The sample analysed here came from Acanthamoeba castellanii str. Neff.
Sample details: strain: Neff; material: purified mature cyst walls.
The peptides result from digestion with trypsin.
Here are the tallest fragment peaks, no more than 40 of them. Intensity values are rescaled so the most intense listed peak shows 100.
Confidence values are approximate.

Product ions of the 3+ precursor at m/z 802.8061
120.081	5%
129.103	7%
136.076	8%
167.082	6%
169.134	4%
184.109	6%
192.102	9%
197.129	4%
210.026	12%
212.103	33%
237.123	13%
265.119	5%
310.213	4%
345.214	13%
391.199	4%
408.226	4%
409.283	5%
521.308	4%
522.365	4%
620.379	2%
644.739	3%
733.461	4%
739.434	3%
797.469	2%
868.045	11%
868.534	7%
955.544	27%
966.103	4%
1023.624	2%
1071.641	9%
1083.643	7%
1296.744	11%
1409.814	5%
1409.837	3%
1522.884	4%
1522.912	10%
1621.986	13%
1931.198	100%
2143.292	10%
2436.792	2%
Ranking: {"YTPNPVLVIINVKPTEIGLPTK": 0.90}
Chemical formula: C113H188N26O31; Precursor error: +1.3 ppm; Share of listed intensity explained: 80%; Measured neutral mass: 2405.396 Da; Order not fixed by the main ion series: Y1-T2, P3-N4, P5-V6, N11-V12, P14-L19, P20-K22
Peak identities: 129.10 = y1-H2O; 136.08 = Imm-Y; 169.13 = int. PV-CO; 184.11 = int. PN-CO; 197.13 = int. PV; 212.10 = int. PN; 237.12 = a2; 265.12 = b2; 310.21 = int. PVL; 345.21 = y3; 408.23 = int. PNPV; 409.28 = int. PVLV; 521.31 = int. PNPVL; 522.37 = int. PVLVI; 620.38 = int. PNPVLV; 739.43 = y7-H2O; 868.05 = y16²⁺; 955.54 = y9; 966.10 = y18²⁺; 1071.64 = y20²⁺; 1083.64 = y10; 1296.74 = y12; 1409.84 = y13; 1522.91 = y14; 1621.99 = y15; 1931.20 = y18